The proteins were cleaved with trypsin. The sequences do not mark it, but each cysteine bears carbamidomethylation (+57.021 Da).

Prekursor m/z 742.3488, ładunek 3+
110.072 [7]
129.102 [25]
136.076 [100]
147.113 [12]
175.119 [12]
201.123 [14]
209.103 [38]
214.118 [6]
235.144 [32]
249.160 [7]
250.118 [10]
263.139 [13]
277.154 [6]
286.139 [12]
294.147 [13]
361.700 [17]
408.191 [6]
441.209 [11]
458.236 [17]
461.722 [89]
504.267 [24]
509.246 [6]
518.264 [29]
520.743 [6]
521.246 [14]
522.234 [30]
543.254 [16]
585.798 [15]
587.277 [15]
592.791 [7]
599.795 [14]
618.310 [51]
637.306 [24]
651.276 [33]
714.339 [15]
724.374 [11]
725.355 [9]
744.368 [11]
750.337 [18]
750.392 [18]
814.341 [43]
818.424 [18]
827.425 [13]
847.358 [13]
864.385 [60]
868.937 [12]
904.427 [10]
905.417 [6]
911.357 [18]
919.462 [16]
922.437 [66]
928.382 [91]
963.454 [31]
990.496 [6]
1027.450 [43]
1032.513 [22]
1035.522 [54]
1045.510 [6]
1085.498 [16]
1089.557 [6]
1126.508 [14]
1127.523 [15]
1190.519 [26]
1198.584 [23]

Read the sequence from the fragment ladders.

The precursor sits at m/z 742.3488 with charge 3+, so the neutral mass is 2224.025 Da.

The y ladder begins at 19.018 (water plus a proton) and is read from the C-terminus:
y1 147.113: +128.095 = K
y2 294.147: +147.034 = M(+15.99)
y3 408.191: +114.044 = N
y4 522.234: +114.043 = N
y5 651.276: +129.042 = E
y6 814.341: +163.065 = Y
y7 928.382: +114.041 = N
y8 1027.450: +99.068 = V
y9 1190.519: +163.069 = Y
From: last y ion; to: whole peptide (MH+); difference: 1034.51 = a gap (residues unknown)

The b ladder begins at 1.007 (a proton) and is read from the N-terminus:
b2 209.103: +208.096 = a mass that would fit A + H
b(n) 509.246: +300.143 = a gap (residues unknown)
b(n) 637.306: +128.060 = Q
b(n) 750.392: +113.086 = L/I
b(n) 922.437: +172.045 = a mass that would fit D + G
b(n) 1035.522: +113.085 = L/I
b(n) 1198.584: +163.062 = Y

Partial sequence: [208.096][300.143]QL[172.045]LYVNYENNM[Oxidation]K. Read L as L or I.

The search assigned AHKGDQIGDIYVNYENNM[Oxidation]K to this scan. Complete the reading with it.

AH accounts for the 208.096 gap (calc. 208.096).
KGD accounts for the 300.143 gap (calc. 300.143).
GD accounts for the 172.045 gap (calc. 172.048).
Calculated mass 2224.022 Da; observed 2224.025 Da.

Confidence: very high, 99%
Annotation:
ion	m/z
immonium H	110.07
y1-H2O+	129.10
immonium Y	136.08
y1+	147.11
b2+	209.10
int(VN)	214.12
int(YV-CO)	235.14
int(IY-CO)	249.16
int(YV)	263.14
int(IY)	277.15
int(IGD)	286.14
y2+	294.15
y3+	408.19
y4-CH4SO+	458.24
b9++	461.72
b5+	509.25
b10++	518.26
y4+	522.23
y5-CH4SO+	587.28
b11++	599.80
b6+	637.31
y5+	651.28
y6-CH4SO+	750.34
b7+	750.39
y6+	814.34
y7-CH4SO+	864.39
b9-H2O+	904.43
b9-NH3+	905.42
y7-NH3+	911.36
b9+	922.44
y7+	928.38
y8-CH4SO+	963.45
y8+	1027.45
b10+	1035.52
y9-CH4SO+	1126.51
y9+	1190.52
b11+	1198.58